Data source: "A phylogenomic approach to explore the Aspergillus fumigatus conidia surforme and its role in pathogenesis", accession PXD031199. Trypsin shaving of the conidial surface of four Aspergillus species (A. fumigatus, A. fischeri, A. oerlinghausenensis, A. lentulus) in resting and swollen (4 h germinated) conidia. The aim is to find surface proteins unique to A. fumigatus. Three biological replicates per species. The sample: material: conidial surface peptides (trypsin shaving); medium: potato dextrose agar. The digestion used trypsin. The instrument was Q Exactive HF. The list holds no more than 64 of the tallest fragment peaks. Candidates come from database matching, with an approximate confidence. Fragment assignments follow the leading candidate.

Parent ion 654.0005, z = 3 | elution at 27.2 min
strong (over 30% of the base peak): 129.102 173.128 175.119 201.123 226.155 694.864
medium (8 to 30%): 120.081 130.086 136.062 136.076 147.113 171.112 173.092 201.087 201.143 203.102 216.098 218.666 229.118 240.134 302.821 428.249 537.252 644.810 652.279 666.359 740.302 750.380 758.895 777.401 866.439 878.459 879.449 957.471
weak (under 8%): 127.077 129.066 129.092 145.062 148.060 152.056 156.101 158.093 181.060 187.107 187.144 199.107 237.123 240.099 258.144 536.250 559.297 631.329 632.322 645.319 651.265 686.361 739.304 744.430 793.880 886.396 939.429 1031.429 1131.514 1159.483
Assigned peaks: 175.119 (y1 +R), 631.329 (y5), 666.359 (y12++), 694.864 (y13++ +G), 758.895 (y14++ +Q), 866.439 (y16++ +SQ), 229.118 (b2 +DI), 158.093 (y1-NH3), 686.361 (y13-NH3++), 750.380 (y14-NH3++), 201.123 (a2)
Leading candidate: DISQQGAGTTKELRGNER
Assignment confidence: highly likely, 90%
Other possibilities: -
PTMs: none
Molecular formula: C78H134N28O31
Calculated monoisotopic mass: 1958.9770 Da
Precursor mass error: +1.4 ppm
Explained intensity: 28%
Bond coverage: 6 of 17
Neutral mass: 1958.980 Da
Stretches of unproven order: D1-I2, S3-Q4, A7-L13, R14-E17